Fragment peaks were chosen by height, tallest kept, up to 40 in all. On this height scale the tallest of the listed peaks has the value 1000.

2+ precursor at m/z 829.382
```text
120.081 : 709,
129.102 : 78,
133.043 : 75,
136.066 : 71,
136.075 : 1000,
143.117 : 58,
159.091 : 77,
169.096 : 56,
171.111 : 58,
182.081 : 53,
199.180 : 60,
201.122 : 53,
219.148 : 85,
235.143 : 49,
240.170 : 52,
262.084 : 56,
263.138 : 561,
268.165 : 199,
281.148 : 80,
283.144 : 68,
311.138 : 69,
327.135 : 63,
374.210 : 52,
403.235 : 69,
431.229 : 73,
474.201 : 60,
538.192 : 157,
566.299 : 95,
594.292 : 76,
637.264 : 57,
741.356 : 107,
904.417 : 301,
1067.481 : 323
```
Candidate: FTC[+57.0215]EVPGLYYFVY
Probability: 0.99
Cleavages seen: 6 of 12 | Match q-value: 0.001 | Measured neutral mass: 1656.749 Da | Specificity: one end was not made by the enzyme | Residues the ladder does not order: F1-E4, P6-L8, Y10-F11
Explained peaks: {"182.081": "y1", "281.148": "y2", "538.192": "b4", "637.264": "b5", "904.417": "b8", "1067.481": "b9", "263.138": "y2-H2O", "143.117": "internal GL-CO", "171.111": "internal GL", "262.084": "internal TC[+57.0215]", "268.165": "internal PGL", "283.144": "internal YF-CO", "311.138": "internal YF", "327.135": "internal YY", "431.229": "internal PGLY", "474.201": "internal YYF", "594.292": "internal PGLYY", "741.356": "internal PGLYYF", "120.081": "immonium F", "133.043": "immonium C(cam)", "136.075": "immonium Y"}

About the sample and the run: Proteins were cut into peptides with trypsin. MS used: Q Exactive Plus.